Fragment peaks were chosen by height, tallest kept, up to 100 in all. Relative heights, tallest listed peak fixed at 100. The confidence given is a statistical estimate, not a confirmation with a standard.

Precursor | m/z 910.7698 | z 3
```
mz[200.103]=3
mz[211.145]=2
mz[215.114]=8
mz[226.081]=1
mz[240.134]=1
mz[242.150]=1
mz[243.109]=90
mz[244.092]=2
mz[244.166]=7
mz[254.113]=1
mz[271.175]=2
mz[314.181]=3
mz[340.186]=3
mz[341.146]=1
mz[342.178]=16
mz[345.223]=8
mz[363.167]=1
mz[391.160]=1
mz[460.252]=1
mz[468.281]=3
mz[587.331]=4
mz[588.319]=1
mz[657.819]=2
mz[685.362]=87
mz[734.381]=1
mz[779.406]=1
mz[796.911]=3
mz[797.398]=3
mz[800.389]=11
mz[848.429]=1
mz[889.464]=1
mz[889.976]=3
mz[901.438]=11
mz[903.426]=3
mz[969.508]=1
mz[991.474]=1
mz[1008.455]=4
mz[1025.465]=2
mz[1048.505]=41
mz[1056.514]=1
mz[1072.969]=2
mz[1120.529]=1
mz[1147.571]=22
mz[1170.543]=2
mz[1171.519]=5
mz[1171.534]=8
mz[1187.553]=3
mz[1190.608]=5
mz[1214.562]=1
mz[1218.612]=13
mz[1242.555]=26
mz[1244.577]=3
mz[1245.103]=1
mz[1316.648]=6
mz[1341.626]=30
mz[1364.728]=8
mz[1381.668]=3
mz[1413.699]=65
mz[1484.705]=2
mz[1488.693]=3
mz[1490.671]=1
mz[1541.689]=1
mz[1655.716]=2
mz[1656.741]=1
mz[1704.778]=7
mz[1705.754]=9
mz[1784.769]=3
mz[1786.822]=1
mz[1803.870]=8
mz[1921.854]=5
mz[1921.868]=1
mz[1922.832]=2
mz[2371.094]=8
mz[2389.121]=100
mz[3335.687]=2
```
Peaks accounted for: 345.223 (y3 +VAR) | 460.252 (y4 +D) | 588.319 (y5 +Q) | 685.362 (y6 +P) | 800.389 (y7 +D) | 901.438 (y8 +T) | 1048.505 (y9 +F) | 1147.571 (y10 +V) | 1218.612 (y11 +A) | 1381.668 (y12 +Y) | 1541.689 (y13 +C[Carbamidomethyl]) | 1784.769 (y15 +EN) | 1921.854 (y16 +H) | 1025.465 (y17++ +K) | 2389.121 (y20 +PLE) | 243.109 (b3 +[Carbamyl]-GAA) | 342.178 (b4 +V) | 2371.094 (y20-H2O) | 215.114 (a3) | 314.181 (a4) | 211.145 (internal PL) | 226.081 (internal EN-H2O) | 242.150 (internal AAV) | 244.092 (internal EN) | 340.186 (internal PLE) | 341.146 (internal DPQ) | 468.281 (internal PLEK) | 734.381 (internal PLEKHE)
Putative peptide: [Carbamyl]-GAAVPLEKHENC[Carbamidomethyl]YAVFTDPQDVAR
Est. probability: 0.85
Lower-ranked matches: none
Molecular formula: C118H180N34O39S; Calculated monoisotopic mass: 2729.2868 Da; Error: +0.3 ppm; Intensity explained: 64%; Backbone bonds with an ion: 16 of 23; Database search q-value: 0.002; Protein: phosphoenolpyruvate carboxykinase (GTP) (NEMVEDRAFT_v1g166166, A7S416); Organism: Nematostella vectensis

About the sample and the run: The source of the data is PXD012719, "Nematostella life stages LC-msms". Organism: Nematostella vectensis. Protease: trypsin. Mass spectrometer: Q Exactive. Fragments with a clear isotope pattern were recalculated as singly charged ions.